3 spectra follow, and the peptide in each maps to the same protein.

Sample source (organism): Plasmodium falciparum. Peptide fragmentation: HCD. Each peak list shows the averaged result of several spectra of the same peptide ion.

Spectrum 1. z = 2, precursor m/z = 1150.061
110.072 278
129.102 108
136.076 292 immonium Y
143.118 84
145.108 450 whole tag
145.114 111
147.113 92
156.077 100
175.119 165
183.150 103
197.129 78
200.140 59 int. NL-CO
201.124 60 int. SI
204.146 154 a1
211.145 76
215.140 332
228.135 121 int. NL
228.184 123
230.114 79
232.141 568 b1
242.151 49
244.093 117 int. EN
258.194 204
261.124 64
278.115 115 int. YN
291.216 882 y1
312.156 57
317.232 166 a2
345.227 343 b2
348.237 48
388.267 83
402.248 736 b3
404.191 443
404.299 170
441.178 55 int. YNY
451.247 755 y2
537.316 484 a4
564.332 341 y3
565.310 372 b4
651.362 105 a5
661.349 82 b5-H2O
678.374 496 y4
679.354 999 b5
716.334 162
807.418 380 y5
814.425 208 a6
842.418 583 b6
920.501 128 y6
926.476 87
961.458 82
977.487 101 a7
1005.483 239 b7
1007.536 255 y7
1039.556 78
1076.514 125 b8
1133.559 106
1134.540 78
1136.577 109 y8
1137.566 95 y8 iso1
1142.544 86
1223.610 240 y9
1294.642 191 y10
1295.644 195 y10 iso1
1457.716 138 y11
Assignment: [iTRAQ4plex]-SIGYNYYASESIENLC[Carbamidomethyl]K[iTRAQ4plex]
Assignment confidence: confident, 99%

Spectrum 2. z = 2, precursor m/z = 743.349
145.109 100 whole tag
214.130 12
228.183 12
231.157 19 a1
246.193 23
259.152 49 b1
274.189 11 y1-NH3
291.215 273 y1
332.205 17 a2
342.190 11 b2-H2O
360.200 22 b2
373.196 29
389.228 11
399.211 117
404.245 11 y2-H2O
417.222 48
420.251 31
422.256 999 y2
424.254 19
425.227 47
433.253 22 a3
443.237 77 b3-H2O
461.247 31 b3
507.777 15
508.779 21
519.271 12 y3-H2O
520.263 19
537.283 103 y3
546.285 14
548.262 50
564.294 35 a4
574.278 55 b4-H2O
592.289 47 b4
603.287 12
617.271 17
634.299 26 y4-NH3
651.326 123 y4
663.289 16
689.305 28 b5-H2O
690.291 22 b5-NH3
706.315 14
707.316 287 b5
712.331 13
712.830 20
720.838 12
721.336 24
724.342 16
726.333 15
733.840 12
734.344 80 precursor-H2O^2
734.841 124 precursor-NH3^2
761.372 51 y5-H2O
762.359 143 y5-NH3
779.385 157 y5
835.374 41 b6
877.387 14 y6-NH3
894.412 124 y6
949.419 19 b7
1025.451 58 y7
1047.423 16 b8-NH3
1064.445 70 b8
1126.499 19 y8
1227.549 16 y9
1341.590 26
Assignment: [iTRAQ4plex]-NTTMDQNDMK[iTRAQ4plex]
Assignment confidence: confident, 99%

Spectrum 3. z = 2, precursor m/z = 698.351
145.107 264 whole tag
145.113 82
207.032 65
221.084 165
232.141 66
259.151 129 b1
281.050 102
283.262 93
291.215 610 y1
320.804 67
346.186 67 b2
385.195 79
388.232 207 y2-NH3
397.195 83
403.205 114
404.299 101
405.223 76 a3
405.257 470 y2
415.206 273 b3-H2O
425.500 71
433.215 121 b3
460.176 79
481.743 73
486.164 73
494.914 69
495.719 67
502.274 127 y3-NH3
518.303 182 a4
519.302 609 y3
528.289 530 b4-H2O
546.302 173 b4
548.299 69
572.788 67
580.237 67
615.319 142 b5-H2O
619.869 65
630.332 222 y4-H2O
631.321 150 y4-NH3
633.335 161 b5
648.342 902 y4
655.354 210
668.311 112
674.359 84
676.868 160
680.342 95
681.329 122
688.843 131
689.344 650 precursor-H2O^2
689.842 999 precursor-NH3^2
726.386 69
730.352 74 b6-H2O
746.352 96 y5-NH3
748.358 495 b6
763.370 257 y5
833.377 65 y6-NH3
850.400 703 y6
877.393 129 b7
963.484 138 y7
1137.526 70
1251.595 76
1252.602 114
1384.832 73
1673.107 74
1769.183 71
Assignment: [iTRAQ4plex]-NSSLSDENNK[iTRAQ4plex]
Assignment confidence: confident, 99%

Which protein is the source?
P-type sodium-transporting ATPase4 (ATP4, A0A143ZZK9).

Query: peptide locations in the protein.
NTTMDQNDMK (44-53), SIGYNYYASESIENLCK (113-129), NSSLSDENNK (472-481).

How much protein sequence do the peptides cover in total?
In residues: 37 of 1264, or 3%.